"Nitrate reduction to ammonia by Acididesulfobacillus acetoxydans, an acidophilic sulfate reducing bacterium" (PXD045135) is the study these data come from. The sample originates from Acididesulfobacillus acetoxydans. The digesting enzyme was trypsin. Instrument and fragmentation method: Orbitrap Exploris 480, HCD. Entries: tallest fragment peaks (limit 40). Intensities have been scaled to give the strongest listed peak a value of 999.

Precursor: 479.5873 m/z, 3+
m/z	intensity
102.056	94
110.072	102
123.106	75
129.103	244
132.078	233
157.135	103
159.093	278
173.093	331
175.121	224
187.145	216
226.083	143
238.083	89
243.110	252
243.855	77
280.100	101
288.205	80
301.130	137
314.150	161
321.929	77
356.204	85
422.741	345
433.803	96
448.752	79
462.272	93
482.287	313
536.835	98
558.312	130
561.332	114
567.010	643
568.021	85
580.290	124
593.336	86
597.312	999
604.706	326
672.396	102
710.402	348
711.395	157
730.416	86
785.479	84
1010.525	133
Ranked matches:
1. NQALGGWLN[+0.9840]GLHR - 0.98
PTMs: deamidation on N9
Calculated monoisotopic mass: 1435.7320 Da
Cleavages seen: 7 of 12
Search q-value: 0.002
From protein: CoB--CoM heterodisulfide reductase 1 iron-sulfur subunit A (DEACI_0457, A0A8S0W1S7)
Residues: 168-180
Peaks accounted for: H immonium at 110.072; W immonium at 159.093; y1 at 175.121; b2-NH3 at 226.083; b2 at 243.110; internal GGW at 301.130; b3 at 314.150; y4 at 482.287; y5-NH3 at 580.290; y5 at 597.312; y6 at 710.402; y9 at 1010.525